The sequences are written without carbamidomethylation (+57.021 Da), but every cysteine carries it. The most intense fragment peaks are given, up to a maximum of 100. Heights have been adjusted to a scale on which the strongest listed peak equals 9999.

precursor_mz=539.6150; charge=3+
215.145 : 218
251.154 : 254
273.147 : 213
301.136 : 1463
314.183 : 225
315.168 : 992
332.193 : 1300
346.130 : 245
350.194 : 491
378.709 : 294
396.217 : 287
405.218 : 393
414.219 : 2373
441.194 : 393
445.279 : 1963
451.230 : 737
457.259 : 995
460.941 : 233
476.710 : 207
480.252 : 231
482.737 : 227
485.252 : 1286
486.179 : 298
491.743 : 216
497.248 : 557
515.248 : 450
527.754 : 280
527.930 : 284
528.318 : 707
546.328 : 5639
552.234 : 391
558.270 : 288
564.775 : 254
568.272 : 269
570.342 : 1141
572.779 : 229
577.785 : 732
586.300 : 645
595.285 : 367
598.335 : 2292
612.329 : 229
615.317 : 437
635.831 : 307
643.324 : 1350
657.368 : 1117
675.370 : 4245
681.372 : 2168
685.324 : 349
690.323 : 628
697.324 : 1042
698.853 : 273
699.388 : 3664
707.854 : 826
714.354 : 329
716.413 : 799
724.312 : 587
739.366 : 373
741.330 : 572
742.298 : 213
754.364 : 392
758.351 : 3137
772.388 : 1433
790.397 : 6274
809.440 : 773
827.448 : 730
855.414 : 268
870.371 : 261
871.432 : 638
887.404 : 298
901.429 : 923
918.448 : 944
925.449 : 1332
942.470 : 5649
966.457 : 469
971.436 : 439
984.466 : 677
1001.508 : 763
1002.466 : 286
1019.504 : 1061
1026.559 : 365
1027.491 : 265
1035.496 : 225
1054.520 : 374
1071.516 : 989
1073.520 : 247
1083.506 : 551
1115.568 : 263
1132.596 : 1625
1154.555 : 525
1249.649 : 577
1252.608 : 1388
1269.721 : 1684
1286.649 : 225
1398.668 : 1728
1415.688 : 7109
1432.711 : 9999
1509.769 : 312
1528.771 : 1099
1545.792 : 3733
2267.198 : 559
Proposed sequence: AIYHITQDETIQGK
Confidence: 99%
Modified residues: none
Formula: C71H113N19O24
Monoisotopic mass: 1615.8206 Da
Error: +1.6 ppm
Bonds covered: 10 of 13
Residues the ladder does not order: Y3-H4, Q12-K14
Peak assignments: y3 +QGK (332.193) | y4 +I (445.279) | y5 +T (546.328) | y6 +E (675.370) | y7 +D (790.397) | y8 +Q (918.448) | y9 +T (1019.504) | y10 +I (1132.596) | y12 +YH (1432.711) | y13 +I (1545.792) | b4 (485.252) | b5 +I (598.335) | b6 +T (699.388) | b6++ (350.194) | b7 +Q (827.448) | b7++ (414.219) | b8 +D (942.470) | b9 +E (1071.516) | b11++ +TI (643.324) | y3-H2O (314.183) | y3-NH3 (315.168) | y5-H2O (528.318) | y6-H2O (657.368) | y7-H2O (772.388) | y8-NH3 (901.429) | y9-H2O (1001.508) | y9-NH3 (1002.466) | y10-NH3 (1115.568) | y11-NH3 (1252.608) | y12-NH3 (1415.688) | y12-H2O++ (707.854) | y13-NH3 (1528.771) | b6-H2O (681.372) | b7-H2O (809.440) | b7-H2O++ (405.218) | b8-NH3 (925.449) | b9-NH3++ (527.754) | b10-H2O (1154.555) | b10-H2O++ (577.785) | b12-NH3++ (698.853) | a4 (457.259) | a5 (570.342)

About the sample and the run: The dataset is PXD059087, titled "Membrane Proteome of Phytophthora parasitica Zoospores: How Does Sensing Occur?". Sampled organism(s): Phytophthora nicotianae. The study asks which membrane proteins of Phytophthora parasitica zoospores could mediate environmental sensing, and whether they are polarized between flagella and cell body. Flagella and cell bodies were separated by vortexing, enriched for membrane proteins, gel-fractionated into bands and analysed by label-free LC-MS/MS in four biological replicates per fraction. Conditions of this sample: material: zoospore flagella membrane fraction; time: zoospore stage; medium: V8 liquid medium, then 2% water agar for 7 days, zoospores released in water; extract: membrane-enriched (Mem-PER), SDS-PAGE gel band in-gel tryptic digest. Peptides were generated by digestion with trypsin. Recorded on timsTOF Pro.